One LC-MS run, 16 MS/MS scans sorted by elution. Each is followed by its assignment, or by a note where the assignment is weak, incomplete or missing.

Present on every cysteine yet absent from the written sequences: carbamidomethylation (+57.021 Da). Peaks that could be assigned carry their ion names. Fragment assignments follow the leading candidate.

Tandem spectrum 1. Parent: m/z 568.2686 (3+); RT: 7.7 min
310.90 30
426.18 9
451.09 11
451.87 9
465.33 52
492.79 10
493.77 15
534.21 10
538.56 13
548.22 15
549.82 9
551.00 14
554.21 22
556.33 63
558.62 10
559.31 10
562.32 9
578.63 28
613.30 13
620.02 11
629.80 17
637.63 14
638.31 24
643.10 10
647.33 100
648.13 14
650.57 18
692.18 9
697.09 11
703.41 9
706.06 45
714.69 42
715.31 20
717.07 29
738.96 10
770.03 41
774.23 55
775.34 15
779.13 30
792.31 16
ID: no confident match

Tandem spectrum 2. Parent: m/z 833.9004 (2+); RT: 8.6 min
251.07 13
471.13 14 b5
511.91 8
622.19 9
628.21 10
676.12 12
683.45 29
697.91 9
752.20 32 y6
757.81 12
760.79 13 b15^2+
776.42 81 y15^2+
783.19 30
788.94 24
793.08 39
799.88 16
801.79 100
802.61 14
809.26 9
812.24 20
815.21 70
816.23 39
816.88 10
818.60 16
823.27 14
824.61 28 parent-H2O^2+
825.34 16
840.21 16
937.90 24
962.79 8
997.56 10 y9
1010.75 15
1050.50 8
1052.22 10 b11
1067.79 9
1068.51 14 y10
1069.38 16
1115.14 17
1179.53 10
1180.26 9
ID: DGKAVQAGTSHYM[+15.9949]GTK (95%)

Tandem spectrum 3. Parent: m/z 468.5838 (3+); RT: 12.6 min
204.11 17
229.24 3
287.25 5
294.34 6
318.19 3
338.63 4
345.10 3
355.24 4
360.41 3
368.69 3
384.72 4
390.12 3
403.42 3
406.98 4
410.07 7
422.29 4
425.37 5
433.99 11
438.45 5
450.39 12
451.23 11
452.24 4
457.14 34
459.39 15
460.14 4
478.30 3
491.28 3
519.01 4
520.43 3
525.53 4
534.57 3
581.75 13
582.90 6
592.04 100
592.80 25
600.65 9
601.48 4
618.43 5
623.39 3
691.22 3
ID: no confident match

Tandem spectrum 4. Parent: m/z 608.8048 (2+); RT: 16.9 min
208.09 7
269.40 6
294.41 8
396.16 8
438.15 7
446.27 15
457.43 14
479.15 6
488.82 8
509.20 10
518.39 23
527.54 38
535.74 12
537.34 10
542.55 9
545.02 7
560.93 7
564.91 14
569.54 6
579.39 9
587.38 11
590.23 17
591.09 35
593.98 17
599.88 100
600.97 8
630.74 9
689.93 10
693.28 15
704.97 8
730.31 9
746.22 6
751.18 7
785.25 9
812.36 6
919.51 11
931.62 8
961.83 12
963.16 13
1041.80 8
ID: unknown

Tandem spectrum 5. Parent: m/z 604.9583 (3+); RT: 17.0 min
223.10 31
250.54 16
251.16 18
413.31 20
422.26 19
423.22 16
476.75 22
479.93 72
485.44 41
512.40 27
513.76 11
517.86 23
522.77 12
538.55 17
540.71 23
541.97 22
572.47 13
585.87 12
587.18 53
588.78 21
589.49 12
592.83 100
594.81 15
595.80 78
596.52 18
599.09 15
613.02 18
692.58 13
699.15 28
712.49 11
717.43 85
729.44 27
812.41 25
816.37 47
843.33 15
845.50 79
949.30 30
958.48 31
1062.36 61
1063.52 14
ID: no confident match

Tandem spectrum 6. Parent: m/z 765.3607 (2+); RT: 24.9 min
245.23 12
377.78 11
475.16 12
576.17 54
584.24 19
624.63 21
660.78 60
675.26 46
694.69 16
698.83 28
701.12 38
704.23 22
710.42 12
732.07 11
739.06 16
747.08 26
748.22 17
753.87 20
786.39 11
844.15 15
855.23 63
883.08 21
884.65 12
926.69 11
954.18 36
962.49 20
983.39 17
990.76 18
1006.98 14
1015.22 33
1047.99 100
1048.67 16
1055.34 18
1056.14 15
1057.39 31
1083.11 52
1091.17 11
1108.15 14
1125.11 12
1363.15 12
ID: unknown

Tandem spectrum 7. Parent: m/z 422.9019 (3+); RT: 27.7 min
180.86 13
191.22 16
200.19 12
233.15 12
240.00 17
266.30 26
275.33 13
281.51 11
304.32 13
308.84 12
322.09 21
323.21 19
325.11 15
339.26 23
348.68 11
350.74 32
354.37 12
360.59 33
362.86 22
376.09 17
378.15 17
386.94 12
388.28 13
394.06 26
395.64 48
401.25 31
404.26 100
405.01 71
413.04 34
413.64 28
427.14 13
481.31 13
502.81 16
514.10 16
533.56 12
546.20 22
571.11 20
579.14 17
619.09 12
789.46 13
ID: no confident match

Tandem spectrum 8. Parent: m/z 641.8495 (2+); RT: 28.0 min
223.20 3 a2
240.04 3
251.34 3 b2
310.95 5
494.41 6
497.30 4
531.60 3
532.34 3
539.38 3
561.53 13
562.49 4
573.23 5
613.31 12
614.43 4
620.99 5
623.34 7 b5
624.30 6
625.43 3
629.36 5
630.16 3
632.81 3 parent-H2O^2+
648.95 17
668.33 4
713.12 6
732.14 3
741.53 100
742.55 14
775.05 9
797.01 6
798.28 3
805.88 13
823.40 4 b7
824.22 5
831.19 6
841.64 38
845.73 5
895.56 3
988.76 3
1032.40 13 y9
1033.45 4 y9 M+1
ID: HLPQFAETIAR (60%); or none of these (40%)

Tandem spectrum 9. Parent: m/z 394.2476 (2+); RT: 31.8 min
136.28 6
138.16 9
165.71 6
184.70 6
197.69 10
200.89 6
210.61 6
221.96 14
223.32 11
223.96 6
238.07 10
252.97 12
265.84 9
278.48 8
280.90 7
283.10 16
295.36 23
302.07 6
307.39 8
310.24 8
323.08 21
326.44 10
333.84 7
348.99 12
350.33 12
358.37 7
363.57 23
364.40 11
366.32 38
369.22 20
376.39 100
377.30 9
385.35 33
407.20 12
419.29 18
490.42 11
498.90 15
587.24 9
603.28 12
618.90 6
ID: no reliable match

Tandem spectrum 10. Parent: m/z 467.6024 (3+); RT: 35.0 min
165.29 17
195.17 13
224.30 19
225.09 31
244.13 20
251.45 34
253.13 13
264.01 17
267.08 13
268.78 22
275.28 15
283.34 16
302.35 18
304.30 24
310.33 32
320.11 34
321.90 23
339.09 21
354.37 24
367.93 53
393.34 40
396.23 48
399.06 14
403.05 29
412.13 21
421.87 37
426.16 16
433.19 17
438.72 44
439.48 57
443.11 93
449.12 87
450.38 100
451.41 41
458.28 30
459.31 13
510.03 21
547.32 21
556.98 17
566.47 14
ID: none found

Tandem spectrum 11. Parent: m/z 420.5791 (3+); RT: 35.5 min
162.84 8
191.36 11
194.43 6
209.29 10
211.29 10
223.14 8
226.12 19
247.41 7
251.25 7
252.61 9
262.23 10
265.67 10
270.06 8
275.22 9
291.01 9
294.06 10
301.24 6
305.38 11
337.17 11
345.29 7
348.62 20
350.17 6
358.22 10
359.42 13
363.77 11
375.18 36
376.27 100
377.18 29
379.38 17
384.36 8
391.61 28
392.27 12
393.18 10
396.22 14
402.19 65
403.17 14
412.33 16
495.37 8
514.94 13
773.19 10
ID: no reliable match

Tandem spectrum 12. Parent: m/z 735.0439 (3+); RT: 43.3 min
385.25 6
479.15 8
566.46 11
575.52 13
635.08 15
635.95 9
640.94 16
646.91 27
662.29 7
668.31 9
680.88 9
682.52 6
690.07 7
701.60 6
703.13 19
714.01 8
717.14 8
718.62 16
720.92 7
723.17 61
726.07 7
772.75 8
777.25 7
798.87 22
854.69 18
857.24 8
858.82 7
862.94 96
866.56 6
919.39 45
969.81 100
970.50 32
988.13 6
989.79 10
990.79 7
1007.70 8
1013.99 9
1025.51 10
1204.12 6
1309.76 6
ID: unassigned

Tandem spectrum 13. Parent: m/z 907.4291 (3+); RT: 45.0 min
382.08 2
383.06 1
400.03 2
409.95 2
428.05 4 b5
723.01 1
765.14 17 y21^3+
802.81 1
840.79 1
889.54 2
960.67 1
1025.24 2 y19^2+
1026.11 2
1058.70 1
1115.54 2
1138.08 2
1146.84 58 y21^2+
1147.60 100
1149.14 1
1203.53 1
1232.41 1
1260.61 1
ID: EAGGIPFEFNTIGVDDGIAM[+15.9949]GHIGMR (60%); or EAGGIPFEFNTIGVDDGIAMGHIGM[+15.9949]R (30%)
Localization is not certain.

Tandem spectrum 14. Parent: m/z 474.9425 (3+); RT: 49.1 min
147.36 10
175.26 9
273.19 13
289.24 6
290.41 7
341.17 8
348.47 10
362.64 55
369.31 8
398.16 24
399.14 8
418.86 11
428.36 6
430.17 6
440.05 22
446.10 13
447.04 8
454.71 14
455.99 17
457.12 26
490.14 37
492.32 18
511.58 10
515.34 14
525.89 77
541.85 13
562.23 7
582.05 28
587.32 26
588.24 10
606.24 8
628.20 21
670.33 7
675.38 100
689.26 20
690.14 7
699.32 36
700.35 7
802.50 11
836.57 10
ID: unassigned

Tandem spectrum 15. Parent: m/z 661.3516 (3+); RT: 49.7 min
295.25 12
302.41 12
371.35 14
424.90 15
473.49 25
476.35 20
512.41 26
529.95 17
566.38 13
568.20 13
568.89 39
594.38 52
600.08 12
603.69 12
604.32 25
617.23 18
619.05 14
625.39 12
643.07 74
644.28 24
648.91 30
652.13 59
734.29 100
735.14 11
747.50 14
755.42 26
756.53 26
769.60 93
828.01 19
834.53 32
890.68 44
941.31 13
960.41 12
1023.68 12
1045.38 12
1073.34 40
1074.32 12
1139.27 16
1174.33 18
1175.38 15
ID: unknown

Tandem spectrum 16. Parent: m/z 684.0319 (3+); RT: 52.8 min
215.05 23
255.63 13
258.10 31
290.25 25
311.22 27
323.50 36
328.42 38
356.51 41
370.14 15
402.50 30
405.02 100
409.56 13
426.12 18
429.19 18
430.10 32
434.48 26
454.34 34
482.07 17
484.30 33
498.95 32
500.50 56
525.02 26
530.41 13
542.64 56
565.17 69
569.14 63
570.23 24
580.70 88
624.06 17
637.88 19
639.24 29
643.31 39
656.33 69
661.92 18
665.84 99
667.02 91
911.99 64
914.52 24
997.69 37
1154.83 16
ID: not identified

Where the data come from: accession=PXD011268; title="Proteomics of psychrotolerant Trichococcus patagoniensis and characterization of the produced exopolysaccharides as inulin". The specimen is from Trichococcus patagoniensis. Sample conditions: strain: DSM 18806T; material: cells; treatment: growth at 30 °C; extract: French press lysate, in-gel tryptic digest; fraction: gel slice b. Protein cleavage by trypsin. The instrument was LTQ Orbitrap, and the fragmentation method was CID. Expect fragment mass errors of up to 0.5 m/z.